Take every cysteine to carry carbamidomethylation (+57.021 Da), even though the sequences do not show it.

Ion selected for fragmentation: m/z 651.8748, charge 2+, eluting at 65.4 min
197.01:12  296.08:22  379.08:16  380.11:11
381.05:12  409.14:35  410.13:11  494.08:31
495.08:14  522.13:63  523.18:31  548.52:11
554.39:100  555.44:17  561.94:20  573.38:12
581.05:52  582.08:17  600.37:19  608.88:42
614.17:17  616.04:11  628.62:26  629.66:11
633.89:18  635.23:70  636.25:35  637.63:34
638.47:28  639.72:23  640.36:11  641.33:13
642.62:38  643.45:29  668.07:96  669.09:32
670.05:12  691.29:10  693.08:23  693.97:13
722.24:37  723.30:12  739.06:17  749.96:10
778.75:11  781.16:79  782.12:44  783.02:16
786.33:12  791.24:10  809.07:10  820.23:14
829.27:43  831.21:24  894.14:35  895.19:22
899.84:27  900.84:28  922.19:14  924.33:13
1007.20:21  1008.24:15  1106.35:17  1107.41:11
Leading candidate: PVVILISSDGFR
Match confidence: 50%
Alternatives: PVVLLISSDGFR, 50%
Matched peaks, taking the likeliest candidate: 197.01 = b2, 296.08 = b3, 379.08 = y3, 381.05 = a4, 409.14 = b4, 410.13 = b4+i, 494.08 = y4, 495.08 = y4+i, 522.13 = b5, 581.05 = y5, 582.08 = y5+i, 635.23 = b6, 636.25 = b6+i, 642.62 = parent-H2O^2, 668.07 = y6, 669.09 = y6+i, 722.24 = b7, 723.30 = b7+i, 781.16 = y7, 782.12 = y7+i, 791.24 = b8-H2O, 894.14 = y8, 895.19 = y8+i, 924.33 = b9, 1106.35 = y10, 1107.41 = y10+i

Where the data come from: The proteins were cleaved with trypsin. Fragmented by CID. Low-resolution MS/MS; allow 0.5 m/z on fragment masses.